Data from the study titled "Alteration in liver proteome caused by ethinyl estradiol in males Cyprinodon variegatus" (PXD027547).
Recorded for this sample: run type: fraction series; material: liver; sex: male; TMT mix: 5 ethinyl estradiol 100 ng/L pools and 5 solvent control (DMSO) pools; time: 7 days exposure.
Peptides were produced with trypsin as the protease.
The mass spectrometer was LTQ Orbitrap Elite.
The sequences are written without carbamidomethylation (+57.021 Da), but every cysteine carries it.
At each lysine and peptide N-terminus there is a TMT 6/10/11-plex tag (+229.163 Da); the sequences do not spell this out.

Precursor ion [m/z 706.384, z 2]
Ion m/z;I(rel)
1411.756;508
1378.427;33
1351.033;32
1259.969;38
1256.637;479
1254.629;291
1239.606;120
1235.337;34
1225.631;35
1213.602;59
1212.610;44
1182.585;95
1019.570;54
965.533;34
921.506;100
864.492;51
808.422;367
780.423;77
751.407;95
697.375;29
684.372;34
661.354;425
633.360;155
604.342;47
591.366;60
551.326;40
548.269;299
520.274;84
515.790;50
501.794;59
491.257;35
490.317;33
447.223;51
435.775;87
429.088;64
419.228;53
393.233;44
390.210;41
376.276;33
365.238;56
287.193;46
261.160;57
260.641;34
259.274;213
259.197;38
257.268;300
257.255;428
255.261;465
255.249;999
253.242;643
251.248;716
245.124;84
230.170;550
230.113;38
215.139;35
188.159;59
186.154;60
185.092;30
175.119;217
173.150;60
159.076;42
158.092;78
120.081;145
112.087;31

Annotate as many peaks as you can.
y1+ 175.12 | y4+ 390.21 | y5+ 491.26 | y6+ 604.34 | y7+ 751.41 | y8+ 864.49 | y9+ 965.53 | b1+ 287.19 | b2+ 447.22 | b3+ 548.27 | b4+ 661.35 | b5+ 808.42 | b6+ 921.51 | y1-NH3+ 158.09 | y2-NH3+ 245.12 | a1+ 259.20 | a2+ 419.23 | a3+ 520.27 | a4+ 633.36 | a5+ 780.42 | parent-H2O++ 697.38 | parent+ 1411.76 | internal-TGA 230.11 | immonium R-NH3 112.09 | immonium F 120.08 | whole tag 230.17

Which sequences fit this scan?
1. GCTLFITGASR [secure]

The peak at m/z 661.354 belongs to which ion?
The ion at m/z 661.354 is b4+, corresponding to the first 4 residues (GCTL), charge 1+.

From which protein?
Hydroxysteroid dehydrogenase-like protein 2 (A0A3Q2CZ52), residues 10 to 20; it is shared, with other genes numbering 1.

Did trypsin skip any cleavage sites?
Count: 0.

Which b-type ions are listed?
b1, b2, b3, b4, b5 and b6.